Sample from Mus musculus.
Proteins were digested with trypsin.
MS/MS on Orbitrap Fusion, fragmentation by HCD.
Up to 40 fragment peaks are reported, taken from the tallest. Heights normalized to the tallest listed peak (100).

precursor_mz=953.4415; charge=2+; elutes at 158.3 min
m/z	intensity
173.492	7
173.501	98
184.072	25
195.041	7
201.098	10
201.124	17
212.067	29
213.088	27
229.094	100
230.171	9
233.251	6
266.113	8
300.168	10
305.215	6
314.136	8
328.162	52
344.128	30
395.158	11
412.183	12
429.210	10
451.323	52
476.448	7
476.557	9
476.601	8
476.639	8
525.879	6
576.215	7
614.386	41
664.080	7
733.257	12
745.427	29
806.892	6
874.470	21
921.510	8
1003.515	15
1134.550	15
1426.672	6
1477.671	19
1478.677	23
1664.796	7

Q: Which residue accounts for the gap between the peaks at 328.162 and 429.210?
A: Here the gap is 101.048, a match for threonine (T) with its residue mass of 101.048.

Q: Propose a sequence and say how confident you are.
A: NNVTPDMMEEMYK[TMTpro]
Estimated confidence: 99%
Alternative assignments: n/a

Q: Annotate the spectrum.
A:
m/z 201.10: a2
m/z 201.12: VT internal
m/z 212.07: b2-NH3
m/z 213.09: PD internal
m/z 229.09: b2
m/z 300.17: a3
m/z 305.22: intact tag
m/z 314.14: TPD internal
m/z 328.16: b3
m/z 344.13: PDM internal
m/z 412.18: b4-NH3
m/z 429.21: b4
m/z 451.32: y1
m/z 614.39: y2
m/z 733.26: PDMMEE internal
m/z 745.43: y3
m/z 874.47: y4
m/z 1003.52: y5
m/z 1134.55: y6
m/z 1477.67: y9
m/z 1478.68: y9 iso1

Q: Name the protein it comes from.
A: Large ribosomal subunit protein uL18 (Rpl5, P47962), residues 229 to 241.